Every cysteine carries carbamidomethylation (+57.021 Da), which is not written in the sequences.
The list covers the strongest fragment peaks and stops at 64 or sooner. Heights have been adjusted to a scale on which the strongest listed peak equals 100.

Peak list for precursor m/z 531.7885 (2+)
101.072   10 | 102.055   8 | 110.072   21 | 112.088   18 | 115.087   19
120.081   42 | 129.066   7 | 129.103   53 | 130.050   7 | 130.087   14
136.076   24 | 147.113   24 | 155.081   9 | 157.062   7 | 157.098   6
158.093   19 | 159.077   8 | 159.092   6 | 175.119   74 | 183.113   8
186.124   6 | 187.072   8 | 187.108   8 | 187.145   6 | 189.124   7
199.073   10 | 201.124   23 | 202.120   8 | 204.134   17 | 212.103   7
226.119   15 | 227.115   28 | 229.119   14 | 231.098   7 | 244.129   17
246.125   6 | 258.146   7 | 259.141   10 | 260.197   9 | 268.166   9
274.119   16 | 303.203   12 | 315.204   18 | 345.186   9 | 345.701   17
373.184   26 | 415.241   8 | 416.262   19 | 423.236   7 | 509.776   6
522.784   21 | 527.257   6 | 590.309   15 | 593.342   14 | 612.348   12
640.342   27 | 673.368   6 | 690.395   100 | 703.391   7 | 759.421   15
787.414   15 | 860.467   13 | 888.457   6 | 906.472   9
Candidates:
1) (ac)-SSRPGLFTR | 99%
Formula: C46H75N15O14
Share of listed intensity explained: 50%
Backbone bonds with an ion: 7 of 8
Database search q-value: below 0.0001
From protein: Translation initiation factor 4E (NCU03717, Q7S7Y2)
Protein positions: 2-10
Taxon: Neurospora crassa
Measured neutral mass: 1061.562 Da
Order not fixed by the main ion series: S2-R3
Peak annotations: 102.055: a1+; 112.088: imm. R-NH3; 120.081: imm. F; 130.050: b1+; 155.081: internal PG; 158.093: y1-NH3+; 175.119: y1+; 199.073: b2-H2O+; 259.141: y2-NH3+; 268.166: internal PGL; 345.186: a3+; 345.701: y6++; 373.184: b3+; 415.241: y7-NH3++; 423.236: y3+; 522.784: parent-H2O++; 527.257: b5+; 593.342: y5+; 612.348: a6+; 640.342: b6+; 673.368: y6-NH3+; 690.395: y6+; 759.421: a7+; 787.414: b7+; 860.467: a8+; 888.457: b8+

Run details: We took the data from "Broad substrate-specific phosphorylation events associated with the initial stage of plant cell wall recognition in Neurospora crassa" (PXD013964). Source organism: Neurospora crassa. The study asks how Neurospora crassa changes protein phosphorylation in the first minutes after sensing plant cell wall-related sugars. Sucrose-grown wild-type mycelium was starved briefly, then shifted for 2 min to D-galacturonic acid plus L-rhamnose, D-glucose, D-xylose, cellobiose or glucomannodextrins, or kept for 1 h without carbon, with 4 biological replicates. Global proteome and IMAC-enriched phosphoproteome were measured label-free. Sample conditions: strain: FGSC 2489; genotype: wild type; medium: Vogel's salts, pre-grown on 2% sucrose; treatment: cellobiose; dose: 0.5%; time: 2 minute. Digest: trypsin. The instrument used was Q Exactive.